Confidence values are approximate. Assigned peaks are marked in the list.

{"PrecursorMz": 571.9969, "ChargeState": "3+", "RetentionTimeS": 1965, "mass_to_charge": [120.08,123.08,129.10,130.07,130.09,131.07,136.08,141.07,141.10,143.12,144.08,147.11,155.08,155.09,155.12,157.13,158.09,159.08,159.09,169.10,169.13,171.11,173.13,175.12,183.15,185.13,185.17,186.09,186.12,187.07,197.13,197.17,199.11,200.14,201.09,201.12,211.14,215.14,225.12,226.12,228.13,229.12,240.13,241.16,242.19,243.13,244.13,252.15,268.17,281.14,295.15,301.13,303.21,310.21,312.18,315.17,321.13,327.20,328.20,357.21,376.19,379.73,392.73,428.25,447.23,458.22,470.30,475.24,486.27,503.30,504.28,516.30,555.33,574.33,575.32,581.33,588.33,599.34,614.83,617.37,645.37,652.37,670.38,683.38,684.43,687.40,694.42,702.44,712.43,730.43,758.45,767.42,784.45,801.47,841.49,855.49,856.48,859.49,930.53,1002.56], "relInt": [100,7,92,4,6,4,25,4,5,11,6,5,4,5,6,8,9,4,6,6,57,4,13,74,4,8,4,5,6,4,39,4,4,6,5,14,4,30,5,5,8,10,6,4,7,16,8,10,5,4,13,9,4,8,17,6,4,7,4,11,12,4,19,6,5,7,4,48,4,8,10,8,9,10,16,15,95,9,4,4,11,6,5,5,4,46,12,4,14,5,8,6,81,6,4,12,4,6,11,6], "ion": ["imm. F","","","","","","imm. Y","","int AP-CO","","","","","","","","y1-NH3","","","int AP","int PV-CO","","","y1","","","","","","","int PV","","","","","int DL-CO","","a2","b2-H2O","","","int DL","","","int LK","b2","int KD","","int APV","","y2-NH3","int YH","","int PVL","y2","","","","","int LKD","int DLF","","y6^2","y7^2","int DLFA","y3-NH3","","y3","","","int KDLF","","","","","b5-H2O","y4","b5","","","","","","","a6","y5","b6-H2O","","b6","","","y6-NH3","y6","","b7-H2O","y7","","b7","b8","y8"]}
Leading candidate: ELLKDLFAPVLYHR (prob. 99%)
Chemical formula: C82H128N20O20; Calculated monoisotopic mass: 1712.9614 Da; Precursor mass error: +4.4 ppm; Intensity explained: 68%; Bonds covered: 10 of 13; Source protein: Putative Carboxymethylenebutenolidase (NITMOv2_2241, A0A0K2GDG4)

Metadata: The sample comes from Nitrospira moscoviensis. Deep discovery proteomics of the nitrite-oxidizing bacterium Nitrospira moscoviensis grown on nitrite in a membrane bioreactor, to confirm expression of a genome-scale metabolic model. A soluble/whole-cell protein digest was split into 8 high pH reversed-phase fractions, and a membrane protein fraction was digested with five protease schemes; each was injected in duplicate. Experimental condition: strain: M-1; genome: NZ_CP011801.1; material: cells; medium: NOB mineral salts medium with nitrite; setting: membrane bioreactor, steady state; extract: membrane protein fraction (DDM solubilised). Digested with trypsin. Mass spectrometer: Q Exactive.